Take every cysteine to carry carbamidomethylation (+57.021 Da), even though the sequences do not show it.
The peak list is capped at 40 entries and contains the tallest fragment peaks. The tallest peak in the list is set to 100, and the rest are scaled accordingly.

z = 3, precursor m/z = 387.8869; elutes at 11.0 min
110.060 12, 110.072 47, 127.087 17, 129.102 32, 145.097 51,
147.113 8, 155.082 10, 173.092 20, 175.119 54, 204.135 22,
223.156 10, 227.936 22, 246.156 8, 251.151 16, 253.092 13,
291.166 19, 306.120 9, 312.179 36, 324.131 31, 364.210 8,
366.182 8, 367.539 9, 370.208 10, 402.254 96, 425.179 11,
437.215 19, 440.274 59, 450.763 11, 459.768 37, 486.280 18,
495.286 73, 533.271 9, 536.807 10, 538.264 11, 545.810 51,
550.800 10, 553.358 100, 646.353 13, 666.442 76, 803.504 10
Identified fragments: 553.358 (y4); 402.254 (y6 2+); 666.442 (y5); 495.286 (y8 2+); 440.274 (y3); 175.119 (y1); 145.097 (a2); 545.810 (y9 2+); 110.072 (Imm-H); 459.768 (y7 2+); 312.179 (y2); 324.131 (int ADH); 173.092 (b2); 437.215 (int ADHL); 486.280 (y8-H2O 2+); 251.151 (int HL); 253.092 (int DH); 450.763 (y7-H2O 2+); 425.179 (int TADH); 223.156 (int HL-CO); 536.807 (y9-H2O 2+); 803.504 (y6); 155.082 (b2-H2O); 364.210 (y9 3+)
Peptide candidates:
* ATADHLIKHR (confidence 99%)
Chemical formula: C50H84N18O14; Share of listed intensity explained: 80%; Bond coverage: 9 of 9; Protein's organism: Heterocephalus glaber; Neutral mass: 1160.639 Da

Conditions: Species listed for the study: Mus musculus and Heterocephalus glaber. Sample conditions: extract: in-gel tryptic digest. The peptides result from digestion with trypsin. Spectra from Orbitrap Exploris 480, fragmentation method HCD.